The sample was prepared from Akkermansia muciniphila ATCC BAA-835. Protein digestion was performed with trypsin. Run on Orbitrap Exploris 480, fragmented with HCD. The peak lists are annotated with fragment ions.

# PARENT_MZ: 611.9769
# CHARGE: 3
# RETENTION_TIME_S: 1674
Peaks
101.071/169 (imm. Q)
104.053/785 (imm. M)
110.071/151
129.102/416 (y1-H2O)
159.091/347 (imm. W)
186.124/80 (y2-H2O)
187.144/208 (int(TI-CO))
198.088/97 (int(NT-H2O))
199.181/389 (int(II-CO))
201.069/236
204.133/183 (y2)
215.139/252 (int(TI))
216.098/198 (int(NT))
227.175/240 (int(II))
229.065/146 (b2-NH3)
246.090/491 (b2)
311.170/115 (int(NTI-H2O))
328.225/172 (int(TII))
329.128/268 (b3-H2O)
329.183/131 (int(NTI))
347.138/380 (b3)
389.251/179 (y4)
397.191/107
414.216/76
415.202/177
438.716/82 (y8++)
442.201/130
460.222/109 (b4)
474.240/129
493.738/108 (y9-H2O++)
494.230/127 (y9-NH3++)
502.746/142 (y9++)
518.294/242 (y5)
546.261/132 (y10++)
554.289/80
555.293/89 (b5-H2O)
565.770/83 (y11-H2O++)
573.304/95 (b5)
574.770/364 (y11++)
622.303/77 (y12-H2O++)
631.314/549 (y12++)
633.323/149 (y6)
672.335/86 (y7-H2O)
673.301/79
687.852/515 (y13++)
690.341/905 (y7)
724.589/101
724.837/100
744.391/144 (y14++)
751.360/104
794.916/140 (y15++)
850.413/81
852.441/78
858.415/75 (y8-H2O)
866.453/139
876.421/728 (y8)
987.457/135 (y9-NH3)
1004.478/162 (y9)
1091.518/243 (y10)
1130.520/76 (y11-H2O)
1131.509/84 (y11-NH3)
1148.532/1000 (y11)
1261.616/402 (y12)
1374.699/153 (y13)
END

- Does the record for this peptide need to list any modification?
  No, none.

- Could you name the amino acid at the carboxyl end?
  K = lysine.

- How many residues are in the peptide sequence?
  A total of 17 residues.

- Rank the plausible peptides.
  MNTIIIGSQWGDEGKGK - 0.99

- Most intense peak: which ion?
  m/z 1148.532 corresponds to y11, i.e. the last 11 residues (GSQWGDEGKGK), charge 1+.

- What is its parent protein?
  Adenylosuccinate synthetase (purA, B2UPQ6), residues 1 to 17.

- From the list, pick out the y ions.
  y2, y4, y5, y6, y7, y8, y9, y10, y11, y12, y13, y14 and y15.